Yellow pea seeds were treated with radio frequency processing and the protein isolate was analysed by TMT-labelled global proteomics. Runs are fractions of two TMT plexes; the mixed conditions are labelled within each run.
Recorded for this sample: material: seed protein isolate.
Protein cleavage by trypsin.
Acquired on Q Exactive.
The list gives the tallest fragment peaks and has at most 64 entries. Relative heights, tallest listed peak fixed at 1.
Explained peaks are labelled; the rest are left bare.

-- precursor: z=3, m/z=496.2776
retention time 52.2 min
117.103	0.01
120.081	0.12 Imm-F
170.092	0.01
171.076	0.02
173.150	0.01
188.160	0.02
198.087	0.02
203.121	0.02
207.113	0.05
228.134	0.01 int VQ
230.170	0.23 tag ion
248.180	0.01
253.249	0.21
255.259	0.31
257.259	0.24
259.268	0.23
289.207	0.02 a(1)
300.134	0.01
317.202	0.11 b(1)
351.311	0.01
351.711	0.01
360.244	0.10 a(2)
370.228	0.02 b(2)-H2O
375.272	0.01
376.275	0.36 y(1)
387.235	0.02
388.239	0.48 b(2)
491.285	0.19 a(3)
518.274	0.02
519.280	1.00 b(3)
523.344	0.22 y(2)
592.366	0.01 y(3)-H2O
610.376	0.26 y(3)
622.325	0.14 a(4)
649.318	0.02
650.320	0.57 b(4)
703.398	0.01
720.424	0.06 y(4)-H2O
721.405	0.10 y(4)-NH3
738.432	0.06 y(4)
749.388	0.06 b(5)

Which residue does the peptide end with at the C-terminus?
That is lysine (K).

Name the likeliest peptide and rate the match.
[TMT6plex]-SAMMVQSFK[TMT6plex]
Probability correct: 99%
Also possible: none in contention

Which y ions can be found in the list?
y1, y2, y3 and y4.

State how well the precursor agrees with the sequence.
That is an error of +1.4 ppm, since the calculated m/z is 496.2769.

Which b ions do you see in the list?
b1, b2, b3, b4 and b5.